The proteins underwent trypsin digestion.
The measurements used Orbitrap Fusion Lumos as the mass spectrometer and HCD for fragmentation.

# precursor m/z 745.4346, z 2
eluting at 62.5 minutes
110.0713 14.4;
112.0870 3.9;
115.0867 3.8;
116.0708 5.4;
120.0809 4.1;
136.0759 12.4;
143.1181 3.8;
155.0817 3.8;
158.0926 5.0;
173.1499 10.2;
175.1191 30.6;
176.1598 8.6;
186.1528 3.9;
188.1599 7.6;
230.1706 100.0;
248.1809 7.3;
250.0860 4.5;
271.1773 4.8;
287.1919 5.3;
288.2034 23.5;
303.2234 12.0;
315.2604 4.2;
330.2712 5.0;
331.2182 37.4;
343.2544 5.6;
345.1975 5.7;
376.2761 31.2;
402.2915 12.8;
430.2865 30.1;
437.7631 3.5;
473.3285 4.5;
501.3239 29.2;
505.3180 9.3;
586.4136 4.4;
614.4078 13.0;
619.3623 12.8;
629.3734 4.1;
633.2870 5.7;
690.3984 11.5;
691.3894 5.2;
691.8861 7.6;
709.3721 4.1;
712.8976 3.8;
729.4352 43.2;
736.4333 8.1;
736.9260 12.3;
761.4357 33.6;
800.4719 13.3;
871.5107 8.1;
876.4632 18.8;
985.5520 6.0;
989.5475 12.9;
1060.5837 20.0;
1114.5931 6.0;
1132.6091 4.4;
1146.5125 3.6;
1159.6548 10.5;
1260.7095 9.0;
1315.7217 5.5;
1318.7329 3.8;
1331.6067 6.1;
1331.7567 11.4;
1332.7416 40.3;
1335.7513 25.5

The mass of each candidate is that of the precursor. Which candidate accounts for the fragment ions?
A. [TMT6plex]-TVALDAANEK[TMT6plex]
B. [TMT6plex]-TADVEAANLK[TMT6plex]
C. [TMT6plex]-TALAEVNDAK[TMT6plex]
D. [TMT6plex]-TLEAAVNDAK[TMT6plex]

Pick A, [TMT6plex]-TVALDAANEK[TMT6plex].

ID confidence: 99%
What each peak is: [(230.1706, "tag ion"), (303.2234, "a1"), (331.2182, "b1"), (376.2761, "y1"), (402.2915, "a2"), (430.2865, "b2"), (473.3285, "a3"), (501.3239, "b3"), (505.3180, "y2"), (586.4136, "a4"), (614.4078, "b4"), (619.3623, "y3"), (690.3984, "y4"), (729.4352, "b5"), (736.4333, "precursor-18^2"), (736.9260, "precursor-17^2"), (761.4357, "y5"), (800.4719, "b6"), (871.5107, "b7"), (876.4632, "y6"), (985.5520, "b8"), (989.5475, "y7"), (1060.5837, "y8"), (1114.5931, "b9"), (1159.6548, "y9")]